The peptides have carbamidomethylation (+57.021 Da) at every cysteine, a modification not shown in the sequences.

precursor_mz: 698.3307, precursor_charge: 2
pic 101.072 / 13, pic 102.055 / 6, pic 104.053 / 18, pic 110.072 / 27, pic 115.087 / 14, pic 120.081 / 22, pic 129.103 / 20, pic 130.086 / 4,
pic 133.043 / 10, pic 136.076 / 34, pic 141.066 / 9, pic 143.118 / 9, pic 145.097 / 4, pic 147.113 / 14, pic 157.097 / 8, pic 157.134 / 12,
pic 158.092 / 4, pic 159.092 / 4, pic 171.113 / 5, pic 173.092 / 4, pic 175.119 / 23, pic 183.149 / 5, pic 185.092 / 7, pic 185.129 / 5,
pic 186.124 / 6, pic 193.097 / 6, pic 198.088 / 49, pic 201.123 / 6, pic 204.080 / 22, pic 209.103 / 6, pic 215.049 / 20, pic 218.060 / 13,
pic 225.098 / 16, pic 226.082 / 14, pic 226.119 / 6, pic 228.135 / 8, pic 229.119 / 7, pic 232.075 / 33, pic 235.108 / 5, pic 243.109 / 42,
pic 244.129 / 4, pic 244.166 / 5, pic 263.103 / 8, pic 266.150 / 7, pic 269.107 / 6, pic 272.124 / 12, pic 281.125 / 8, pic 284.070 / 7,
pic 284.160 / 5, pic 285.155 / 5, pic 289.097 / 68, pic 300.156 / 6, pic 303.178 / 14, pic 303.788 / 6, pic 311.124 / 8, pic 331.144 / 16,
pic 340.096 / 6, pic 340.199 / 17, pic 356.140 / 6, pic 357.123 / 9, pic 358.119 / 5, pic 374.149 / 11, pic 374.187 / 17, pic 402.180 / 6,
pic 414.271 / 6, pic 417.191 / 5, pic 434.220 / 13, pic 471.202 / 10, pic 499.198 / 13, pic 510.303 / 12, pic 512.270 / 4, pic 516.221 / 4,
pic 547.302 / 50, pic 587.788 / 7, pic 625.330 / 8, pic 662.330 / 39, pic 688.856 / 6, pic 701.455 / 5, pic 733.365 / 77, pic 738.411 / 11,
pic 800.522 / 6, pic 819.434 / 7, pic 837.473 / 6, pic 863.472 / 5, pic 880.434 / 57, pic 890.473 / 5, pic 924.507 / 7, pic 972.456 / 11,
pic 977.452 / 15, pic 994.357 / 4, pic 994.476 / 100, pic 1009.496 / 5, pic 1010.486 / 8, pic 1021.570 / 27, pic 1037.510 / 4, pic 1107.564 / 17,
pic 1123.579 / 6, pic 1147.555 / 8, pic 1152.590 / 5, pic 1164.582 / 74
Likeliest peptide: ACGLNFADLMQR (99%)
PTMs: only the fixed ones | Chemical formula: C58H94N18O18S2 | Theoretical neutral mass: 1394.6435 Da | Precursor mass error: +2.4 ppm | Bonds covered: 10 of 11 | Observed mass: 1394.647 Da | Order taken from the database: A1-C2
Matched peaks:
y1	175.119
y2	303.178
y3	434.220
y4	547.302
y5	662.330
y6	733.365
y7	880.434
y8	994.476
y9	1107.564
y10	1164.582
b2	232.075
b3	289.097
b4	402.180
b5	516.221
y1-NH3	158.092
y3-NH3	417.191
y8-NH3	977.452
y10-NH3	1147.555
b5-NH3	499.198
a2	204.080
a4	374.187
int GL-CO	143.118
int GL	171.113
int DL-CO	201.123
int CG	218.060
int LN	228.135
int DL	229.119
int GLN	285.155
int ADL	300.156
int CGL	331.144
imm. Q	101.072
imm. M	104.053
imm. F	120.081
imm. C(cam)	133.043

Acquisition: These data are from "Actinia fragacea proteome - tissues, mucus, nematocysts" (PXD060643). Sample origin: Actinia fragacea. Sample details: extract: SDT buffer protein extract, trypsin digest. The enzyme used for digestion was trypsin. The fragmentation method was HCD, and the measurements were made on Q Exactive HF.